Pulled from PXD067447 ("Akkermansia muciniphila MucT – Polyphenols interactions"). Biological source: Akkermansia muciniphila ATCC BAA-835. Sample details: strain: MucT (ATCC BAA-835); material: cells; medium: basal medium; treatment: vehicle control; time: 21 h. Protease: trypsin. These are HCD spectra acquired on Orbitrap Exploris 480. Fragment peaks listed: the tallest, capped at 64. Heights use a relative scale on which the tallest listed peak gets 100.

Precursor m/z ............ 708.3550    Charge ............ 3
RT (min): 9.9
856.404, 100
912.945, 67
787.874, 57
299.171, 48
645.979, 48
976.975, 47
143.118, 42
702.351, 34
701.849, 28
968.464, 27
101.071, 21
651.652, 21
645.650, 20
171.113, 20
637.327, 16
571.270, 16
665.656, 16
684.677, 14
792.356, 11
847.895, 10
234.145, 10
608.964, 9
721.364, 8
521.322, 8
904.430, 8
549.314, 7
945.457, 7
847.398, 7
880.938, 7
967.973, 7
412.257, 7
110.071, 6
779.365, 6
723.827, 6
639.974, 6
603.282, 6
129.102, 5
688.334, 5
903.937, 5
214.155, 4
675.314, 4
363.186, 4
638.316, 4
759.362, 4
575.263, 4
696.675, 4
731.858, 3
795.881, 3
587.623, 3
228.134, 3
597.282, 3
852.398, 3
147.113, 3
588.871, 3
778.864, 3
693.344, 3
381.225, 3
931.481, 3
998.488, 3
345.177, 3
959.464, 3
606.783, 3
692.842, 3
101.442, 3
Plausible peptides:
#1 AVQLHGDEGRETVRPDESK - firm, 99%
Mods: none
Mass error: +1.3 ppm
Matched intensity: 80%
Species: Akkermansia muciniphila
Measured neutral mass: 2122.043 Da
Fragment assignments:
| m/z | ion |
|---|---|
| 101.071 | Imm-Q |
| 110.071 | Imm-H |
| 129.102 | y(1)-H2O |
| 143.118 | a(2) |
| 147.113 | y(1) |
| 171.113 | b(2) |
| 228.134 | internal-VQ |
| 234.145 | y(2) |
| 299.171 | b(3) |
| 345.177 | y(3)-H2O |
| 363.186 | y(3) |
| 412.257 | b(4) |
| 521.322 | a(5) |
| 549.314 | b(5) |
| 575.263 | y(5) |
| 608.964 | y(16) 3+ |
| 637.327 | y(11) 2+ |
| 651.652 | y(17) 3+ |
| 684.677 | y(18) 3+ |
| 688.334 | b(13)-NH3 2+ |
| 692.842 | y(12)-H2O 2+ |
| 693.344 | y(12)-H2O 2+ M+1 |
| 701.849 | y(12) 2+ |
| 702.351 | parent-H2O 3+ |
| 721.364 | b(7) |
| 759.362 | y(13) 2+ |
| 778.864 | y(14)-H2O 2+ |
| 779.365 | y(14)-NH3 2+ |
| 787.874 | y(14) 2+ |
| 847.398 | y(15)-H2O 2+ |
| 847.895 | y(15)-NH3 2+ |
| 856.404 | y(15) 2+ |
| 880.938 | b(16) 2+ |
| 903.937 | y(16)-H2O 2+ |
| 904.430 | y(16)-NH3 2+ |
| 912.945 | y(16) 2+ |
| 931.481 | y(8) |
| 945.457 | b(17) 2+ |
| 967.973 | y(17)-H2O 2+ |
| 968.464 | y(17)-NH3 2+ |
| 976.975 | y(17) 2+ |